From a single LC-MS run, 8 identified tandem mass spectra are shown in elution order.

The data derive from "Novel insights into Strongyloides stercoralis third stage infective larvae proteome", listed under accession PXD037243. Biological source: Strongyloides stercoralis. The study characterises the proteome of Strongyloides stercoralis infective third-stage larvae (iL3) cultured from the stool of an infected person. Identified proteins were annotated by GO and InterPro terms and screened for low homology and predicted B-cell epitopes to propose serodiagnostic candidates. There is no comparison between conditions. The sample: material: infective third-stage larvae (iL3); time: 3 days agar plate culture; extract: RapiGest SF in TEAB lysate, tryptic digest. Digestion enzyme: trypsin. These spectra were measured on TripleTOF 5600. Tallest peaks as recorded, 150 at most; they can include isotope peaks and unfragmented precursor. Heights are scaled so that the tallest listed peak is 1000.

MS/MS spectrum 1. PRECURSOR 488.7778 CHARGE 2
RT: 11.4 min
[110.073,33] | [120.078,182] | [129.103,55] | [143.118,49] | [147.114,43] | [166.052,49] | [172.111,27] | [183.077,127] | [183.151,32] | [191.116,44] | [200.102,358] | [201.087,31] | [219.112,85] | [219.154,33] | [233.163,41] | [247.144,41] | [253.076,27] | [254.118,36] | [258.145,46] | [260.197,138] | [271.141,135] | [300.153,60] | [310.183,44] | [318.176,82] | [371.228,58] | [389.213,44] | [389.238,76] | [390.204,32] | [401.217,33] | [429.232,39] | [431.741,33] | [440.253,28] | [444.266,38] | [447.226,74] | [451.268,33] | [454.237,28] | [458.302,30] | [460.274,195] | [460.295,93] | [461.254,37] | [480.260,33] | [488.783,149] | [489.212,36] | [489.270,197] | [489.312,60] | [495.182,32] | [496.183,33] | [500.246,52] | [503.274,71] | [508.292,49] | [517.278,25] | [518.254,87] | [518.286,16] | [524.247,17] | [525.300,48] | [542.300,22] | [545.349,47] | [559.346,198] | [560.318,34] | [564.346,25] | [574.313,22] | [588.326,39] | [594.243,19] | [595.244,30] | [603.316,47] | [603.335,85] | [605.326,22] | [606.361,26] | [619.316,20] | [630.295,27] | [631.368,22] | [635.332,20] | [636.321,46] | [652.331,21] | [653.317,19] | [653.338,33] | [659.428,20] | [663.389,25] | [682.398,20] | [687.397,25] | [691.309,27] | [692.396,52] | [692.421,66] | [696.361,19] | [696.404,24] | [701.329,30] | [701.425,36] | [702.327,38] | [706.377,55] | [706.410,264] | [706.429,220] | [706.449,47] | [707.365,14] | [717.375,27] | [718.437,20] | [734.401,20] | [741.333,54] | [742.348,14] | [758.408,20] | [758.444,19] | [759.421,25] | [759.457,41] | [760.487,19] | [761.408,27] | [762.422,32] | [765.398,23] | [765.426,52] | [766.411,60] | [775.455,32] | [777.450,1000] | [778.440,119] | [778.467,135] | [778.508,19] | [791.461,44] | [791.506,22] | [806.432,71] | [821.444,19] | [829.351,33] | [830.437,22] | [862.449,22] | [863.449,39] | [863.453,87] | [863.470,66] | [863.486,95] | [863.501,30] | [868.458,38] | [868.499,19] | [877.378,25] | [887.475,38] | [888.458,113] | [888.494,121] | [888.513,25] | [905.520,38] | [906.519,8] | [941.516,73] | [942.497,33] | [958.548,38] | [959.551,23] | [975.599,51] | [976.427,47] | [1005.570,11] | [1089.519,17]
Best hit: AQAFVAELK, secure
Peak identities: 120.078 is imm. F; 129.103 is y1-H2O; 147.114 is y1; 172.111 is a2; 183.077 is b2-NH3; 191.116 is internal AF-CO; 200.102 is b2; 201.087 is internal AE; 219.112 is internal AF; 247.144 is internal FV; 254.118 is b3-NH3; 260.197 is y2; 271.141 is b3; 300.153 is internal VAE; 371.228 is y3-H2O; 389.238 is y3; 447.226 is internal FVAE; 460.274 is y4; 480.260 is parent-NH3++; 500.246 is b5-NH3; 517.278 is b5; 518.286 is b5 13C; 559.346 is y5; 560.318 is a6; 588.326 is b6; 706.410 is y6; 777.450 is y7; 830.437 is b8; 888.494 is y8-NH3; 905.520 is y8; 906.519 is y8 13C

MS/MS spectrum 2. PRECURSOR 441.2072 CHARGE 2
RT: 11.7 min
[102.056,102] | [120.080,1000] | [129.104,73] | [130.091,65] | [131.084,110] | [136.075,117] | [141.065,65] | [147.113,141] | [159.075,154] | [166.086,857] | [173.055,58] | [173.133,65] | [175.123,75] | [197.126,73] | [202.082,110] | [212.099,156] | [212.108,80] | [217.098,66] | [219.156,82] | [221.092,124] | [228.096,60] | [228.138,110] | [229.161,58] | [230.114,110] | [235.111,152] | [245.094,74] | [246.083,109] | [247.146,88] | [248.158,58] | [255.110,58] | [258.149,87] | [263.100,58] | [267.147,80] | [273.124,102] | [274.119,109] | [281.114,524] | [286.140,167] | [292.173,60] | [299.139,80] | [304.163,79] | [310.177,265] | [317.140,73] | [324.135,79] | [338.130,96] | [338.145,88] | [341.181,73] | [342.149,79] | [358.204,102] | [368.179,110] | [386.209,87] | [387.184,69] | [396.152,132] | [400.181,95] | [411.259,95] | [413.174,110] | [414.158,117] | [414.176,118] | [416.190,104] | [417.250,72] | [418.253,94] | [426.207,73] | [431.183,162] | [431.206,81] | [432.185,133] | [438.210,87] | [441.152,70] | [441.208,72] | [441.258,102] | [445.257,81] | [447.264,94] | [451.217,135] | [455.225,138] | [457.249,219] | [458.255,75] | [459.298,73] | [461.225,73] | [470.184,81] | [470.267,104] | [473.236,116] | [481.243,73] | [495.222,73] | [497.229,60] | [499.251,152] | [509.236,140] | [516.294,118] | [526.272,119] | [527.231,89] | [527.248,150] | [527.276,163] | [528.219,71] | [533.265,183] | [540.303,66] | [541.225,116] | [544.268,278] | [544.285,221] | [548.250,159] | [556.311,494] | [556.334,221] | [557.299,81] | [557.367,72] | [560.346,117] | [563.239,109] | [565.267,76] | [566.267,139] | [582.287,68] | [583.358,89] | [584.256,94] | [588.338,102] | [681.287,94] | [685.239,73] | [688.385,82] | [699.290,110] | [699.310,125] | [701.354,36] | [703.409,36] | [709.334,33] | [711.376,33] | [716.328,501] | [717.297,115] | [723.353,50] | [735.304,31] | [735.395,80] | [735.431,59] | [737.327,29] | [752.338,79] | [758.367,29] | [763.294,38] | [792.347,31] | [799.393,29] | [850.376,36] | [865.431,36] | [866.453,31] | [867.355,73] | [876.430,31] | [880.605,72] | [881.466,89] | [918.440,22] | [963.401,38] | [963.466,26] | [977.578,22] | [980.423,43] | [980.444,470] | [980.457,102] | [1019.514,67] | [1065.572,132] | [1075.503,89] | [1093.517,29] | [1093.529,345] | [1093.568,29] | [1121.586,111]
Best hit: ASASNLGDF, secure
Peak identities: 120.080 is imm. F; 131.084 is a2; 141.065 is b2-H2O; 159.075 is b2; 166.086 is y1; 212.099 is b3-H2O; 230.114 is b3; 263.100 is y2-H2O; 281.114 is y2; 286.140 is internal LGD; 299.139 is b4-H2O; 317.140 is b4; 338.130 is y3; 400.181 is internal NLGD; 413.174 is b5-H2O; 414.158 is b5-NH3; 431.183 is b5; 451.217 is y4; 526.272 is b6-H2O; 527.248 is b6-NH3; 544.268 is b6; 565.267 is y5; 584.256 is b7-NH3; 699.290 is b8-NH3; 716.328 is b8; 792.347 is y8-H2O

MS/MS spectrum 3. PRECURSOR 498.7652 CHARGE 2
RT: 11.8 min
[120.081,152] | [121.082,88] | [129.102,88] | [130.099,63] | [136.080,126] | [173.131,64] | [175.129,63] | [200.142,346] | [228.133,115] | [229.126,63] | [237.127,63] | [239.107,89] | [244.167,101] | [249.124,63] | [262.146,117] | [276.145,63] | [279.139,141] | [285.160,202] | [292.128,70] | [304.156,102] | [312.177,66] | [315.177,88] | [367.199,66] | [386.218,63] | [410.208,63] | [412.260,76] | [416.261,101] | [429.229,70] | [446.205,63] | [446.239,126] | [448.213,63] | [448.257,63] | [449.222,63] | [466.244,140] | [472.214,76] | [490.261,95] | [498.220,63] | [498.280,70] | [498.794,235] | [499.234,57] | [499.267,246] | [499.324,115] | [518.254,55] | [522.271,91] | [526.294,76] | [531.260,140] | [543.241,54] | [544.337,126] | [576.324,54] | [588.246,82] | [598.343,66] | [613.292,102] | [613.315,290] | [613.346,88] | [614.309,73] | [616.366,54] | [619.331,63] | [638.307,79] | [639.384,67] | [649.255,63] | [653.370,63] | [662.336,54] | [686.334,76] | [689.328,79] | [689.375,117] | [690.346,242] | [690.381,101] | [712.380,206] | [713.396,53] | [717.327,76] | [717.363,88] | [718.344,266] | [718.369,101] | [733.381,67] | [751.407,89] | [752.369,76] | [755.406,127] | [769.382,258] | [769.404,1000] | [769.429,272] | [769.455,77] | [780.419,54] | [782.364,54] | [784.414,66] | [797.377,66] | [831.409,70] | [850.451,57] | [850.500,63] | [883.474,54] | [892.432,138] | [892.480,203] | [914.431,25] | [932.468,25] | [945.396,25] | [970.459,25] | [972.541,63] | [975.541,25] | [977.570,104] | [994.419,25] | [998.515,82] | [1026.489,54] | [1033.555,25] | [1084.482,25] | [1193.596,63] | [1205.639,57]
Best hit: NLGVFYQR, probable
Peak identities: 120.081 is imm. F; 200.142 is a2; 228.133 is b2; 285.160 is b3; 367.199 is b4-NH3; 410.208 is internal VFY; 449.222 is y3-NH3; 466.244 is y3; 490.261 is parent-NH3++; 613.315 is y4; 712.380 is y5; 752.369 is y6-NH3; 769.404 is y6

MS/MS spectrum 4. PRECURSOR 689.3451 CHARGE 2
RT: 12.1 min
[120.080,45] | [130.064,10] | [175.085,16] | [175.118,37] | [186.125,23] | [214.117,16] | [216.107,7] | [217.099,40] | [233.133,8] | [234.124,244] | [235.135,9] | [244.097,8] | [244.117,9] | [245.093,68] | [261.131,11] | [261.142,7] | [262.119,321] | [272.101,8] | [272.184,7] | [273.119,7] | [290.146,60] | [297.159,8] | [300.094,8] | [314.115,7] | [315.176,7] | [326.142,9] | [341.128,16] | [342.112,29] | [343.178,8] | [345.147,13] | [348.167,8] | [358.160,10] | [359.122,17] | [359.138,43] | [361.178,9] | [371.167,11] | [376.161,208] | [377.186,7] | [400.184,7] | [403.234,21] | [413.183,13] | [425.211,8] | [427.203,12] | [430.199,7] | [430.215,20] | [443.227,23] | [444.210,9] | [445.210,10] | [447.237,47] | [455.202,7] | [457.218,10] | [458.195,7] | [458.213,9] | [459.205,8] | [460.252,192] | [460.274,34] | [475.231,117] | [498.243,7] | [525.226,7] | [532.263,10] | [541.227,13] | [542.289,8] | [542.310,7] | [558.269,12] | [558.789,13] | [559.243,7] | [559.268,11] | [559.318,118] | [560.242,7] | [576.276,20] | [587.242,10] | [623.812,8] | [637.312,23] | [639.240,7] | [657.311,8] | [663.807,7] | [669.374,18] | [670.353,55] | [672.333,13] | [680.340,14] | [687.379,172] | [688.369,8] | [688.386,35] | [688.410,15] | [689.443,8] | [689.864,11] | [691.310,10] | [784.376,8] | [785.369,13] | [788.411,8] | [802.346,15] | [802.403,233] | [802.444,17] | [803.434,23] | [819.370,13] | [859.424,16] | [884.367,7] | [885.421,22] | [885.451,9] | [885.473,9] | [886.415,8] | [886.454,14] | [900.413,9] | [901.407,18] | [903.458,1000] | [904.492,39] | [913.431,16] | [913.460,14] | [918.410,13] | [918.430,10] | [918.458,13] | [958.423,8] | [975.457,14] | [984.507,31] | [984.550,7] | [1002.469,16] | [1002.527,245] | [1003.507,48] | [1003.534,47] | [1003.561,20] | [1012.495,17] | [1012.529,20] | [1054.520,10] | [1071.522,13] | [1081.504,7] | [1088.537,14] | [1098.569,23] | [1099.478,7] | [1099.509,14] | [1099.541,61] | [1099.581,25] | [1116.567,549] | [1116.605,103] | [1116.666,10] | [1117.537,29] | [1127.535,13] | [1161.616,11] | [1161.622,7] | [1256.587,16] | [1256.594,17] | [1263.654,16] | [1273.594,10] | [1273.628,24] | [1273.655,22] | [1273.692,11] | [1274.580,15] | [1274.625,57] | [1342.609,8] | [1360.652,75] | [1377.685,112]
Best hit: NFNVTDQVGIDR, secure
Peak identities: 120.080 is imm. F; 175.118 is y1; 186.125 is internal NV-CO; 214.117 is internal NV; 234.124 is a2; 245.093 is b2-NH3; 262.119 is b2; 273.119 is y2-NH3; 290.146 is y2; 348.167 is a3; 359.138 is b3-NH3; 376.161 is b3; 400.184 is internal DQVG; 403.234 is y3; 443.227 is y4-NH3; 444.210 is internal VTDQ; 447.237 is a4; 457.218 is b4-H2O; 458.213 is b4-NH3; 460.252 is y4; 475.231 is b4; 542.289 is y5-NH3; 558.269 is b5-H2O; 558.789 is y10++; 559.243 is b5-NH3; 559.318 is y5; 576.276 is b5; 623.812 is y11-NH3++; 669.374 is y6-H2O; 670.353 is y6-NH3; 680.340 is parent-H2O++; 687.379 is y6; 688.386 is y6 13C; 691.310 is b6; 785.369 is y7-NH3; 802.346 is b7-NH3; 802.403 is y7; 819.370 is b7; 885.451 is y8-H2O; 900.413 is b8-H2O; 901.407 is b8-NH3; 903.458 is y8; 918.430 is b8; 958.423 is b9-NH3; 975.457 is b9; 984.507 is y9-H2O; 1002.527 is y9; 1003.534 is y9 13C; 1071.522 is b10-NH3; 1088.537 is b10; 1098.569 is y10-H2O; 1099.541 is y10-NH3; 1116.567 is y10; 1263.654 is y11; 1377.685 is parent

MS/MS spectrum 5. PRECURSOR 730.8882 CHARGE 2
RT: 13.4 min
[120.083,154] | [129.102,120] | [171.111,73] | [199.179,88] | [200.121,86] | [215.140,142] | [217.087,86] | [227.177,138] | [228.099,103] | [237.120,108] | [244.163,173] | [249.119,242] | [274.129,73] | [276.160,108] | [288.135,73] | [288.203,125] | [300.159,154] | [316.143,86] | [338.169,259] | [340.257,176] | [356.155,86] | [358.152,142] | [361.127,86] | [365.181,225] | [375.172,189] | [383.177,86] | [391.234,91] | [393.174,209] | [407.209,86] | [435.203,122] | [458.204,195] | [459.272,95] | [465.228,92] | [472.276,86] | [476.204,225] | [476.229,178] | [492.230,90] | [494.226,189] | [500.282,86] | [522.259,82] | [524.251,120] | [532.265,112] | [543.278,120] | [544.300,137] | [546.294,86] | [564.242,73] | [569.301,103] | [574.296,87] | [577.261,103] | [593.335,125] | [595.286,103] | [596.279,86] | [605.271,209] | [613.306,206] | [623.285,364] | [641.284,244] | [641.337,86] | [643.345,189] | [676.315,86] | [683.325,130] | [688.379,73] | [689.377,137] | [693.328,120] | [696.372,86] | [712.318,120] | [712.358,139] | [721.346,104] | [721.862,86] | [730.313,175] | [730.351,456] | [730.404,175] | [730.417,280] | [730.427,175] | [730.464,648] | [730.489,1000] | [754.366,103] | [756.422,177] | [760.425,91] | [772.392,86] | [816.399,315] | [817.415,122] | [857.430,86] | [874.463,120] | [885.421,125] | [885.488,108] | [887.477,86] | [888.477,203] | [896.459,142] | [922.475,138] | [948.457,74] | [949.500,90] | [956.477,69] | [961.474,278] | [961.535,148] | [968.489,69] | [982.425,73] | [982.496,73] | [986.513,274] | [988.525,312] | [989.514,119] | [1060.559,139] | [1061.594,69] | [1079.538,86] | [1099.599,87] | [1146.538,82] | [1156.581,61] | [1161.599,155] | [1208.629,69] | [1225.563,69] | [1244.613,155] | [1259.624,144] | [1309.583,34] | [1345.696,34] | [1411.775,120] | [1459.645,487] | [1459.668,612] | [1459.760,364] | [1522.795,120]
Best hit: GLETVSNAVNSLKE, probable
Peak identities: 171.111 is b2; 276.160 is y2; 300.159 is b3; 569.301 is b6-H2O; 683.325 is b7-H2O; 689.377 is y6; 754.366 is b8-H2O; 760.425 is y7; 772.392 is b8; 857.430 is y8-NH3; 874.463 is y8; 1060.559 is y10; 1161.599 is y11

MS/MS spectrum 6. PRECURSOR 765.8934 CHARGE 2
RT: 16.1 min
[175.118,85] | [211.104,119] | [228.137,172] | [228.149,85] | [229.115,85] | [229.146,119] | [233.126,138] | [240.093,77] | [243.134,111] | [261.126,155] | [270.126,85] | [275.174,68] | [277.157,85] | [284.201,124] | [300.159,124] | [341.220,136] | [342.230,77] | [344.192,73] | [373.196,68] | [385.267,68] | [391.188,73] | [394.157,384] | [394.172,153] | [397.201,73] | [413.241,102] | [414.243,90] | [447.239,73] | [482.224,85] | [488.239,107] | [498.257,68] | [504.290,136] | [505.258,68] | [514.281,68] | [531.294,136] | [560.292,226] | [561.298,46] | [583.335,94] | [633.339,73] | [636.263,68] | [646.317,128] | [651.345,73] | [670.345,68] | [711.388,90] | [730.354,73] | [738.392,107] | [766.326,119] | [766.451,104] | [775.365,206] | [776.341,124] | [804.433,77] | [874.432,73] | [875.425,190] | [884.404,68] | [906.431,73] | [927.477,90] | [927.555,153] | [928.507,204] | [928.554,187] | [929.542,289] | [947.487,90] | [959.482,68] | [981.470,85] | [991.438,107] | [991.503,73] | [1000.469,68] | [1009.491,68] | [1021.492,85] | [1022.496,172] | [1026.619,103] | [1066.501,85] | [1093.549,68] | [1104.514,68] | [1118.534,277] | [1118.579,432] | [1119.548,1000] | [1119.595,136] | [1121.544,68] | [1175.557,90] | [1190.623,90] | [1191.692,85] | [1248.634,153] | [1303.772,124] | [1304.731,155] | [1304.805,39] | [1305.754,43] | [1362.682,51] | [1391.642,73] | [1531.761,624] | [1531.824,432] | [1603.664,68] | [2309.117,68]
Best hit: IGLEPFVEDENLR, probable
Peak identities: 175.118 is y1; 284.201 is b3; 413.241 is b4; 531.294 is y4; 646.317 is y5; 775.365 is y6; 874.432 is y7; 1021.492 is y8; 1118.534 is y9

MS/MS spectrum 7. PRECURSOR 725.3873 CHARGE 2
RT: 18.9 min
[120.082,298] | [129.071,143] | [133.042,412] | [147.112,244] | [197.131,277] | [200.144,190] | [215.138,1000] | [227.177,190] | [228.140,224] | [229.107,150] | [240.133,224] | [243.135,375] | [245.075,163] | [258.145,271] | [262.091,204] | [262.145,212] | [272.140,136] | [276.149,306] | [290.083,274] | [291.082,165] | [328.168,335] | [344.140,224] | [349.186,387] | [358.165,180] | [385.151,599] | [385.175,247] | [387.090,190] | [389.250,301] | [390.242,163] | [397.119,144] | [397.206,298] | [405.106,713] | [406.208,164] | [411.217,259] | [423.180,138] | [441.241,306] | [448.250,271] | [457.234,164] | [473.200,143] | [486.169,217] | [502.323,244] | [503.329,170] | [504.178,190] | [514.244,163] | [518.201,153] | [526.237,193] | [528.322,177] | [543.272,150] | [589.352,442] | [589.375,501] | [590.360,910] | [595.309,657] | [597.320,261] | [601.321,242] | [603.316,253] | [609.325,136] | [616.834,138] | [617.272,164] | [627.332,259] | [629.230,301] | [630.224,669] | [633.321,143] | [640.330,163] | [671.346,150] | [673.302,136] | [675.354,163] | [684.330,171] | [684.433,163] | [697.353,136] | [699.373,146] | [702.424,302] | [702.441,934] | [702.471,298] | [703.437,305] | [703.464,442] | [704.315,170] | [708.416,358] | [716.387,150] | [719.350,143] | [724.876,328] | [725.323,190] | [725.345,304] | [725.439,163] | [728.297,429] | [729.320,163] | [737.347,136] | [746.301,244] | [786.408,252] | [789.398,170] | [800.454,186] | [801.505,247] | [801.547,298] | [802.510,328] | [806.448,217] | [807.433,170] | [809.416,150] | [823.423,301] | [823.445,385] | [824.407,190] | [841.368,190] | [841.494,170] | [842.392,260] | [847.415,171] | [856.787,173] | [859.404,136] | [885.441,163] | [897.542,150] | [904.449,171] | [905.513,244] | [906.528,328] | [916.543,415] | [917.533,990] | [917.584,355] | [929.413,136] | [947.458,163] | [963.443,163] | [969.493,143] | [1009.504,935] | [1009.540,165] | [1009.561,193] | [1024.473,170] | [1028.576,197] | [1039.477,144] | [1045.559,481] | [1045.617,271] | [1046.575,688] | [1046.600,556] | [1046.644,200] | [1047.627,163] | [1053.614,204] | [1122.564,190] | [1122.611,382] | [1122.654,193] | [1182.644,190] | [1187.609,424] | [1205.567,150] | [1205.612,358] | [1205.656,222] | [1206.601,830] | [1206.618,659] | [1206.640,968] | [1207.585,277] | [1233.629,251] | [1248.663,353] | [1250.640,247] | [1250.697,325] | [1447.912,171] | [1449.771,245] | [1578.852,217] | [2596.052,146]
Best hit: AQQLWDLFVSSR, probable
Peak identities: 120.082 is imm. F; 328.168 is b3; 349.186 is y3; 441.241 is b4; 448.250 is y4; 595.309 is y5; 616.834 is y10-H2O++; 627.332 is b5; 708.416 is y6; 823.423 is y7; 1009.504 is y8; 1122.611 is y9; 1233.629 is y10-NH3; 1250.640 is y10
Further peaks fit a co-eluting peptide: EIC(cam)EDVLSLLEK/2 at m/z 724.37, with 147.112 is y1; 243.135 is b2; 502.323 is y4; 589.352 is y5; 702.441 is y6; 746.301 is b6; 801.505 is y7; 1205.612 is y10

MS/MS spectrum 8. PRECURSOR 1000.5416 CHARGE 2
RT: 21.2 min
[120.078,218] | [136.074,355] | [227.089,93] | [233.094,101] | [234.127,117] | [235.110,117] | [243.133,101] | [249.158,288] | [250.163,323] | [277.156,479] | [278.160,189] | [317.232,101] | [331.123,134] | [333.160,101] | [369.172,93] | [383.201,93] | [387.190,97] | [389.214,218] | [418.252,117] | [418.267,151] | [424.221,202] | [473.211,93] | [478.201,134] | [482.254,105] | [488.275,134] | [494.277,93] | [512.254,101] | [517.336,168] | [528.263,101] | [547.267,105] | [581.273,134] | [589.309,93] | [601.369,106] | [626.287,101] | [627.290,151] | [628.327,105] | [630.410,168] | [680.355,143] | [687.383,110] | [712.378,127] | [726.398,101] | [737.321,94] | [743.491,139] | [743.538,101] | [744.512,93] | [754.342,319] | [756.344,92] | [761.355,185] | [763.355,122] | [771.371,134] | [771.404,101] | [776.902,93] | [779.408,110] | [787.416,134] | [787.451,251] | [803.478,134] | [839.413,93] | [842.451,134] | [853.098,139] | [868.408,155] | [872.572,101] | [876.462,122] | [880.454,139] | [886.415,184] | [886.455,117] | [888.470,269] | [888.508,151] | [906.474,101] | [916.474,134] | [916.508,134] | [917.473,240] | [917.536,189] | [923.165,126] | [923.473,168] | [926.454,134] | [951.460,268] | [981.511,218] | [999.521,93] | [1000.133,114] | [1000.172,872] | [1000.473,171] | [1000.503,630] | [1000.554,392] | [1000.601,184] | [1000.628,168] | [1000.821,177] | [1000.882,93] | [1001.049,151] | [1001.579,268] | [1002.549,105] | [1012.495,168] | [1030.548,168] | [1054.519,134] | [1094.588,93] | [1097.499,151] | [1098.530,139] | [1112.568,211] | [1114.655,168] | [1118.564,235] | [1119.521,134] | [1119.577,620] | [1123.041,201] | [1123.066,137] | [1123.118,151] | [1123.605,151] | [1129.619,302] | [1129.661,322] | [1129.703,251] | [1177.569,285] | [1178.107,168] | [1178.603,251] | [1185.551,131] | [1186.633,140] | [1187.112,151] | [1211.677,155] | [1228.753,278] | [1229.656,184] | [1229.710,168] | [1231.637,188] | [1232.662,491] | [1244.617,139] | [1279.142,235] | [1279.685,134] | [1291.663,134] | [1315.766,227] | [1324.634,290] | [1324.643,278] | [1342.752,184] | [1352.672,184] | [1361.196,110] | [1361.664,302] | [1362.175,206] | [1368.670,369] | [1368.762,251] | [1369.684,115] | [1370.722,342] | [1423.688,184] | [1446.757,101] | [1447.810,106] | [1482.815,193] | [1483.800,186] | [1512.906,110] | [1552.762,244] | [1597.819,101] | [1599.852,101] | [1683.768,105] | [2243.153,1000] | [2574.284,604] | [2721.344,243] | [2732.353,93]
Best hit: EAAESGLLDIITGEIVNQK, probable
Peak identities: 389.214 is y3; 488.275 is y4; 601.369 is y5; 771.371 is b8; 787.416 is y7; 868.408 is b9-H2O; 886.415 is b9; 888.470 is y8; 1112.568 is b11; 1114.655 is y10; 1211.677 is y11-H2O; 1229.656 is y11; 1342.752 is y12